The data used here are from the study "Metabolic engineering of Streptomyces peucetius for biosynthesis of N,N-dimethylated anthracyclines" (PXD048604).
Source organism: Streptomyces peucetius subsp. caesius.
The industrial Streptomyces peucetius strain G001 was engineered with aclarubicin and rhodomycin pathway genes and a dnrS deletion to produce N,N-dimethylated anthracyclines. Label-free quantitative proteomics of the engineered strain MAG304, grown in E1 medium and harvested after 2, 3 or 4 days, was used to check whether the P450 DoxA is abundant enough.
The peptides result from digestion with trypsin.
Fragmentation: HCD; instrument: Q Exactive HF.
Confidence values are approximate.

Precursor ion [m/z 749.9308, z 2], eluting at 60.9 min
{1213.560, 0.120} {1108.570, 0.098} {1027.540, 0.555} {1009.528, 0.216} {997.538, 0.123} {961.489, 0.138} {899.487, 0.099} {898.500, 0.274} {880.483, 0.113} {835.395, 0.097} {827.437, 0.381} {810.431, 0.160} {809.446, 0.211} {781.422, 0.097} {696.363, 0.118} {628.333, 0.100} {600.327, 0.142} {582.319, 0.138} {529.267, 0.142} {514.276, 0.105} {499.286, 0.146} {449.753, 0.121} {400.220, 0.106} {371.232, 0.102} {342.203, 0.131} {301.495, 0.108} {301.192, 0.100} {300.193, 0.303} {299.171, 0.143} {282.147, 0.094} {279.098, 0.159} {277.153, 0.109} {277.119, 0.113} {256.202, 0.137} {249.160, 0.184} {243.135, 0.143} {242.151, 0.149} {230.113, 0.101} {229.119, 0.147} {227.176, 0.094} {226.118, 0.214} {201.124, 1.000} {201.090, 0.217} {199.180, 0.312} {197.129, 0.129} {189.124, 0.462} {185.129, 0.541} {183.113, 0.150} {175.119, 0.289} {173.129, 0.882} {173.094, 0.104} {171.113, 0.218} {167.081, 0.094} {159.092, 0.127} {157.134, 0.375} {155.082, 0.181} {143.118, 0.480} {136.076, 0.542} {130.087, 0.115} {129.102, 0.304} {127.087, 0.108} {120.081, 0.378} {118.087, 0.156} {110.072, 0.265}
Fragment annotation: 118.087 y1, 189.124 y2, 201.124 b2, 300.193 b3, 371.232 b4, 499.286 b5, 600.327 b6, 898.500 b10, 1027.540 b11, 171.113 y2-18, 183.113 b2-18, 582.319 b6-18, 696.363 b8-18, 809.446 b9-18, 810.431 b9-17, 880.483 b10-18, 1009.528 b11-18, 173.129 a2, 242.151 internal GLA, 299.171 internal VAQ, 400.220 internal VAQT
Assignment: TVVAQTGGLAEVAIAV [confident]
Matched intensity: 42%
Backbone bonds with an ion: 9 of 15
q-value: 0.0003
From protein: DUF1416 domain-containing protein (OGH68_16880, A0ABY6I7M4)
Neutral mass: 1497.847 Da